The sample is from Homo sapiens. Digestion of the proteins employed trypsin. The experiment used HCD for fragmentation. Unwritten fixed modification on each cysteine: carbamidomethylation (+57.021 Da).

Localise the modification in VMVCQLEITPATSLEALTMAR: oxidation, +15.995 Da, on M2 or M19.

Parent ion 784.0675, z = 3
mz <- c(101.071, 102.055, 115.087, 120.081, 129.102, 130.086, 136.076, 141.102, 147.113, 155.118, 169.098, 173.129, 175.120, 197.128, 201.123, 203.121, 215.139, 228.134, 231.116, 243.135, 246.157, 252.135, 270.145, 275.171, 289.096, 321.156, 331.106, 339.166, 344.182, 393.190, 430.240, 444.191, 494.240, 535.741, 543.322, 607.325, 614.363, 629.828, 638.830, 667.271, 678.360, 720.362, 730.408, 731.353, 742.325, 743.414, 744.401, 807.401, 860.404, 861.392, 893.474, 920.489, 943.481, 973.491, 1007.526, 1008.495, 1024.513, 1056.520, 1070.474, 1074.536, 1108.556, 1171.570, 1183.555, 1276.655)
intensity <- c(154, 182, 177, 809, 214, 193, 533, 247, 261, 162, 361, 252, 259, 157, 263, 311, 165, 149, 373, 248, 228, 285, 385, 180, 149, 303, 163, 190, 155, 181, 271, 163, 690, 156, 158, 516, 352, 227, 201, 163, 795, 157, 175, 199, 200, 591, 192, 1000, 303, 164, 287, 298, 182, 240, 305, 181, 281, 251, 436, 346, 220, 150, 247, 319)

The signal assigned to y4 at 494.240, y6 at 678.360 and y7 at 807.401 is compatible with M19 and not with M2. It is on M19, making the peptide VMVCQLEITPATSLEALTM[Oxidation]AR.

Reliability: 99%
Peak labels: 101.071: imm Q, 102.055: imm E, 141.102: internal PA-CO, 169.098: internal PA, 173.129: internal SL-CO, 175.120: y1, 197.128: internal IT-H2O, 201.123: internal SL, 203.121: a2, 215.139: internal IT, 231.116: b2, 243.135: internal LE, 246.157: y2, 252.135: internal TPA-H2O, 270.145: internal TPA, 289.096: internal CQ, 344.182: internal EIT, 393.190: y3, 430.240: y4-CH4SO, 494.240: y4, 543.322: y5-CH4SO, 607.325: y5, 614.363: y6-CH4SO, 629.828: y12-H2O(2+), 638.830: y12(2+), 678.360: y6, 731.353: b6, 807.401: y7, 860.404: b7, 920.489: y8, 973.491: b8, 1007.526: y9, 1056.520: b9-H2O, 1074.536: b9, 1108.556: y10, 1171.570: b10, 1276.655: y12